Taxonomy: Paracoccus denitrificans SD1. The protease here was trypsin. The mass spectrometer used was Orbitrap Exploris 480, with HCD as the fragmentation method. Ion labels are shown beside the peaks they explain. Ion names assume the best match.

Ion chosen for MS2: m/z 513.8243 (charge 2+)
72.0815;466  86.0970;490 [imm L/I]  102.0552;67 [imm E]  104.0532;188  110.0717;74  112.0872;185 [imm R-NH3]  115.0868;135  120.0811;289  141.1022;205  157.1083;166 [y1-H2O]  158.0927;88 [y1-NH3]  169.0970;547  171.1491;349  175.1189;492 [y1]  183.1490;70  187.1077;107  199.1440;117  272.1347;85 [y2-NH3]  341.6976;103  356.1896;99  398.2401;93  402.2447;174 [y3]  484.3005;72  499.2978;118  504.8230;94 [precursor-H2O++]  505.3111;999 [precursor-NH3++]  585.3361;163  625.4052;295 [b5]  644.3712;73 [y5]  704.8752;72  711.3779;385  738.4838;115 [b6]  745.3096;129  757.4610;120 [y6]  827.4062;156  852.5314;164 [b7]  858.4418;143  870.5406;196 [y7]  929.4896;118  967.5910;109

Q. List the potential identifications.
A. RLLLEINR
ID confidence: near certain, 99%
Competing matches: none found

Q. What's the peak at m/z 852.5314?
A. The m/z 852.5314 peak is b7, meaning the first 7 residues (RLLLEIN), charge 1+.

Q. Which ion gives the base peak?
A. m/z 505.3111 is precursor-NH3++: the whole peptide after loss of ammonia.

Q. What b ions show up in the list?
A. b5, b6 and b7.

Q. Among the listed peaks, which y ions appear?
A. y1, y3, y5, y6 and y7.